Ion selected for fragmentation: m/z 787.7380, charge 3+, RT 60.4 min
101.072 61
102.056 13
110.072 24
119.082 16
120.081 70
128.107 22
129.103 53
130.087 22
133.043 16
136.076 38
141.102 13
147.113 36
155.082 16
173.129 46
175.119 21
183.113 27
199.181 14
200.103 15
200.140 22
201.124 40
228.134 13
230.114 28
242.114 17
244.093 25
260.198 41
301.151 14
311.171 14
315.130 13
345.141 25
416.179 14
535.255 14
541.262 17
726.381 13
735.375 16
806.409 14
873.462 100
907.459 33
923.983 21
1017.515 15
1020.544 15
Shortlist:
1) VTQDATPGSALDK(cam)ITASLC(cam)DLK: 25%
2) VTQDATPGSALD(cam)KITASLC(cam)DLK: 15%
3) anything else: 60%
Assignments (top candidate):
101.072 61 Imm-Q
102.056 13 ?
110.072 24 ?
119.082 16 ?
120.081 70 ?
128.107 22 ?
129.103 53 y1-H2O
130.087 22 y1-NH3
133.043 16 Imm-C(cam)
136.076 38 ?
141.102 13 ?
147.113 36 y1
155.082 16 int(PG)
173.129 46 a2
175.119 21 ?
183.113 27 b2-H2O
199.181 14 ?
200.103 15 ?
200.140 22 ?
201.124 40 b2
228.134 13 ?
230.114 28 int(TQ)
242.114 17 int(PGS)
244.093 25 int(QD)
260.198 41 y2
301.151 14 int(DK(cam))
311.171 14 b3-H2O
315.130 13 int(QDA)
345.141 25 int(TQD)
416.179 14 int(TQDA)
535.255 14 y4
541.262 17 int(PGSALD)
726.381 13 ?
735.375 16 y6
806.409 14 y7
873.462 100 y16^2+
907.459 33 y8
923.983 21 y17^2+
1017.515 15 ?
1020.544 15 y9

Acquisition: The study looks for host proteins near annexin A3 (ANXA3) in hepatitis C virus-infected hepatoma cells, using BioID2 proximity labeling with SILAC quantification. ANXA3-BioID2 or BioID2-only cells, HCV-infected or uninfected, were biotin-labeled. Recorded for this sample: organism: Homo sapiens; hepatitis C virus; strain: Huh7.5; material: cell lysate streptavidin pull-down; extract: biotinylated proteins, streptavidin enrichment, in-gel trypsin digest. The protease here was trypsin. The measurements used Q Exactive as the mass spectrometer and HCD for fragmentation.